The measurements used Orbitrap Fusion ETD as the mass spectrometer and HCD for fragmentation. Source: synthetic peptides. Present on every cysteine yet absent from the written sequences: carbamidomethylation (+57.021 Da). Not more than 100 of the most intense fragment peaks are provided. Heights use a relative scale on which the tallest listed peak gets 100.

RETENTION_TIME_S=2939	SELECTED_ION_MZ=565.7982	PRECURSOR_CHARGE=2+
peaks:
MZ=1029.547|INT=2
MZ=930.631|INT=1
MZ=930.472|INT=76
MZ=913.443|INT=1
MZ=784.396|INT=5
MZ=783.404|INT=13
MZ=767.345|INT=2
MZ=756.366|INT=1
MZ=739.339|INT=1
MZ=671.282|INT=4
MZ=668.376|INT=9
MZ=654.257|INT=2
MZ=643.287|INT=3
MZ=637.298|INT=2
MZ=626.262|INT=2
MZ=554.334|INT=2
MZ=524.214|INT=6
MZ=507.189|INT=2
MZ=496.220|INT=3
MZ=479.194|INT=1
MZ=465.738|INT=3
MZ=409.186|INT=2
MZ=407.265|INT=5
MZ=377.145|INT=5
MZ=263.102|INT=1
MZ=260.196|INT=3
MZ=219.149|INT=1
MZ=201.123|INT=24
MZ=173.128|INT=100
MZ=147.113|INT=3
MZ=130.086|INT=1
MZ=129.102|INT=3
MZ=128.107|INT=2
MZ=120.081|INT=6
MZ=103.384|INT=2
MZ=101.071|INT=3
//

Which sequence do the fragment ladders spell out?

Neutral mass 1129.582 Da (precursor m/z 565.7982, 2+).

In the y series, reading runs from the C-terminus and begins at water plus a proton (19.018):
y1 147.113: +128.095 = K
y2 260.196: +113.083 = L/I
y3 407.265: +147.069 = F
y4 554.334: +147.069 = F
y5 668.376: +114.042 = N
y6 783.404: +115.028 = D
y7 930.472: +147.068 = F
y8 1029.547: +99.075 = V
The last y ion falls 101.04 short of MH+, which corresponds to T

Record: peptide TVFDNFFIK, matched; mass 1129.581 Da, calculated. The mass differences alone cannot distinguish L from I.

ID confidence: near certain, 99%
What each peak is: 120.081 (Imm-F), 129.102 (y1-H2O), 130.086 (y1-NH3), 147.113 (y1), 173.128 (a2), 201.123 (b2), 260.196 (y2), 263.102 (int(FD)), 377.145 (int(FDN)), 407.265 (y3), 409.186 (int(NFF)), 465.738 (y7 2+), 524.214 (int(FDNF)), 554.334 (y4), 668.376 (y5), 783.404 (y6), 784.396 (y6 M+1), 913.443 (y7-NH3), 930.472 (y7), 1029.547 (y8)